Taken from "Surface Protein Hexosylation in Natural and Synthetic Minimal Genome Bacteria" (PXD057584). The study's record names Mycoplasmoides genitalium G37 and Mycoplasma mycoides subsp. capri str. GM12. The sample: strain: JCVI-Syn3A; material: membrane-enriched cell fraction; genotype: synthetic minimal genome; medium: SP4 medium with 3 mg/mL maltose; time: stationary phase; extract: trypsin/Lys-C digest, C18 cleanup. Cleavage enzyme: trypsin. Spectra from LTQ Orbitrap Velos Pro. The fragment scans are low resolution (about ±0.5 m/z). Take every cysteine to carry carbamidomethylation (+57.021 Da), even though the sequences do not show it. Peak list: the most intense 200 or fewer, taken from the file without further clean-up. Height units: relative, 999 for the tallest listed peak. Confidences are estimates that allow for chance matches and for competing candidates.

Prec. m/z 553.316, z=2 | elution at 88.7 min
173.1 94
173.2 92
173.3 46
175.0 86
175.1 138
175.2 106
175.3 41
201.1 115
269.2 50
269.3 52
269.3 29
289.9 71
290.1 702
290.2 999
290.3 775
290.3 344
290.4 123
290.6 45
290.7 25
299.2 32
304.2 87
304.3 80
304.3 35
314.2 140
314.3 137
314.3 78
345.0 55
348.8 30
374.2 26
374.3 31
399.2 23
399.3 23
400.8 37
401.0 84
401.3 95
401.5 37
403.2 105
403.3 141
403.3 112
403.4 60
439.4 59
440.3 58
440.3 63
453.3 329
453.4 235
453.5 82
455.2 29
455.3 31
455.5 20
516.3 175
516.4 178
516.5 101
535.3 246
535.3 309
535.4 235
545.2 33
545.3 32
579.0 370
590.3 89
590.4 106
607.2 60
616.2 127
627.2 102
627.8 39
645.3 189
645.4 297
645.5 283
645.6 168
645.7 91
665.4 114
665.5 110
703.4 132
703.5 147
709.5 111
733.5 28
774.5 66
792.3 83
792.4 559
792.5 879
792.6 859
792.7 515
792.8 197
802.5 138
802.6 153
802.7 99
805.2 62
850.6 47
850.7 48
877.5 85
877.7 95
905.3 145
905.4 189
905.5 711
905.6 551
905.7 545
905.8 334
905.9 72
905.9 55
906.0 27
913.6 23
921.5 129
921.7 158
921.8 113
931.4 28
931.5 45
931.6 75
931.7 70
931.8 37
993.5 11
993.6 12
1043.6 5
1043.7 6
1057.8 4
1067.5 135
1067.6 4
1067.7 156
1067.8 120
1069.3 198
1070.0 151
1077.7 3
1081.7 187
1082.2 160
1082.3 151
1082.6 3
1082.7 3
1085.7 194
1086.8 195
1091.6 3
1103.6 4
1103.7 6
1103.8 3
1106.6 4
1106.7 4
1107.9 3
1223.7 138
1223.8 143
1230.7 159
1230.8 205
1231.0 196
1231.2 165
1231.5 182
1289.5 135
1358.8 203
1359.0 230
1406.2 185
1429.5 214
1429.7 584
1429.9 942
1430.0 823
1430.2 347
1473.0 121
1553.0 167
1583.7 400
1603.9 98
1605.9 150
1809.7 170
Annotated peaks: 173.1 = a2+; 175.1 = y1+; 201.1 = b2+; 304.2 = y2+; 314.2 = b3+; 403.3 = y3+; 453.3 = y7++; 516.4 = y4+; 590.4 = b5+; 645.4 = y5+; 703.5 = b6+; 792.5 = y6+; 802.6 = b7+; 905.5 = y7+; 913.6 = b8-H2O+; 931.6 = b8+
Shortlist:
1) SLIFEIVER (confidence 0.90)
Elemental formula: C51H84N12O15
Monoisotopic mass: 1104.6179 Da
Explained intensity: 14%
Bonds covered: 7 of 8
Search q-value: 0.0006
Neutral mass: 1104.617 Da
Peptide ends: one end was not made by the enzyme